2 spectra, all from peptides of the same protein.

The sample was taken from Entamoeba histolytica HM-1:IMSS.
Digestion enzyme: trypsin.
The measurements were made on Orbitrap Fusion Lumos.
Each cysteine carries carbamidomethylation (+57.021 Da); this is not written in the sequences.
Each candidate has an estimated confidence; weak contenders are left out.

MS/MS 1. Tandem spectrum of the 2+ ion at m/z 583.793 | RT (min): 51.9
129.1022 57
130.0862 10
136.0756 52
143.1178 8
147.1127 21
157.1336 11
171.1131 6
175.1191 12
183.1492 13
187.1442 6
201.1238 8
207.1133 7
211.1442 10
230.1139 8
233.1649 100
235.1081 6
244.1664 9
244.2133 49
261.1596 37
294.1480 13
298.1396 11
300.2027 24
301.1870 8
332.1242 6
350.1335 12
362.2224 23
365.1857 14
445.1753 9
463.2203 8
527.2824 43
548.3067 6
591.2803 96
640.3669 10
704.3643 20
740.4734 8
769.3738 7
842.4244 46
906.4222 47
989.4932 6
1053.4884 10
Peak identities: 147.11 is y1 +K, 294.15 is y2 +M(ox), 365.19 is y3 +A, 591.28 is y5 +PE, 704.36 is y6 +I, 906.42 is y8 +SD, 1053.49 is y9 +F, 261.16 is b2 +LF, 463.22 is b4 +SD, 129.10 is y1-H2O, 130.09 is y1-NH3, 301.19 is y3-CH4SO, 527.28 is y5-CH4SO, 640.37 is y6-CH4SO, 842.42 is y8-CH4SO, 989.49 is y9-CH4SO, 233.16 is a2, 183.15 is IP-CO internal, 207.11 is FS-CO internal, 211.14 is IP internal, 235.11 is FS internal, 298.14 is PEA internal, 332.12 is FSD-H2O internal, 350.13 is FSD internal, 445.18 is PEAM(ox) internal
Plausible peptides: {"LFSDIPEAM(ox)K": 0.99}

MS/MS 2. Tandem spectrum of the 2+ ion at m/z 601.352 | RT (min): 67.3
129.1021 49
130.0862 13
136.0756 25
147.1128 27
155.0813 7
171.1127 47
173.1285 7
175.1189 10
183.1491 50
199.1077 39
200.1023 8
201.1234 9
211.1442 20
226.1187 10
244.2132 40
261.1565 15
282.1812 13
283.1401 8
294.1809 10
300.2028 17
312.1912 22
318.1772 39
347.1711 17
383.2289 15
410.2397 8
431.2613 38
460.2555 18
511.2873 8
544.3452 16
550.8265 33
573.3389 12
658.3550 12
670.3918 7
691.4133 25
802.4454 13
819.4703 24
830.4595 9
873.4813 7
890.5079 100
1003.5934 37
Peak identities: 147.11 is y1 +K, 261.16 is y2 +N, 318.18 is y3 +G, 431.26 is y4 +I, 544.35 is y5 +I, 691.41 is y6 +F, 819.47 is y7 +Q, 410.24 is y7++, 890.51 is y8 +A, 1003.59 is y9 +I, 550.83 is y10++ +P, 199.11 is b2 +TP, 312.19 is b3 +I, 383.23 is b4 +A, 511.29 is b5 +Q, 658.36 is b6 +F, 129.10 is y1-H2O, 130.09 is y1-NH3, 802.45 is y7-NH3, 873.48 is y8-NH3, 294.18 is b3-H2O, 171.11 is a2, 183.15 is PI-CO internal, 200.10 is AQ internal, 211.14 is PI internal, 282.18 is PIA internal, 347.17 is AQF internal, 460.26 is IAQF internal, 670.39 is PIAQFI internal
Plausible peptides: {"TPIAQFIIGNK": 0.99}

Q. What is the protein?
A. Uncharacterized protein (EHI_167700, C4M7Z1).

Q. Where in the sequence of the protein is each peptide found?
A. TPIAQFIIGNK (422-432), LFSDIPEAMK (521-530).

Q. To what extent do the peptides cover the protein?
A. Sequence coverage: 21/1022 residues, 2%.